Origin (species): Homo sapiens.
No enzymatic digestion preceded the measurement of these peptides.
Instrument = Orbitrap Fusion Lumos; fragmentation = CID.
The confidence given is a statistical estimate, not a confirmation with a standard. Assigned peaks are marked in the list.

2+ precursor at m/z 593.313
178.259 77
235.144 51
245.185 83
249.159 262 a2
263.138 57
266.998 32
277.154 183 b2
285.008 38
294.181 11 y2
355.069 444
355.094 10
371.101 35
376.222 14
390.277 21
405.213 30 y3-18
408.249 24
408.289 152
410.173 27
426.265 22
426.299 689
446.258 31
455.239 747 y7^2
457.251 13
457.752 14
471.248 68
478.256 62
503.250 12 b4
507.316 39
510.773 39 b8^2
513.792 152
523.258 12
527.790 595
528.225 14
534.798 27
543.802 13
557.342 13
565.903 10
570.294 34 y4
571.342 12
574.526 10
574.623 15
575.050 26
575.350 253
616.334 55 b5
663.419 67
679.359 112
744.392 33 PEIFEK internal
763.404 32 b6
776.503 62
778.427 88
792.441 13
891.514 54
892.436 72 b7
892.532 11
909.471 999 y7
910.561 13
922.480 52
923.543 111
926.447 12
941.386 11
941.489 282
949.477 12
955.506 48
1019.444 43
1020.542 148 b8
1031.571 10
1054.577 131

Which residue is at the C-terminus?
The residue is phenylalanine (F).

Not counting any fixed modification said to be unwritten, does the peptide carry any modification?
No reportable modification.

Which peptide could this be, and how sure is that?
- LYPEIFEKF (0.99)
Probable second peptide in the scan: VYM[+15.9949]IRVYLL (2+, m/z 593.34): y2 (245.185) | b2 (263.138) | y3 (408.249) | b3 (410.173) | y4 (507.316) | b4 (523.258) | y5 (663.419) | b5 (679.359) | y6 (776.503) | b6 (778.427) | y7 (923.543) | b7 (941.489) | b8 (1054.577)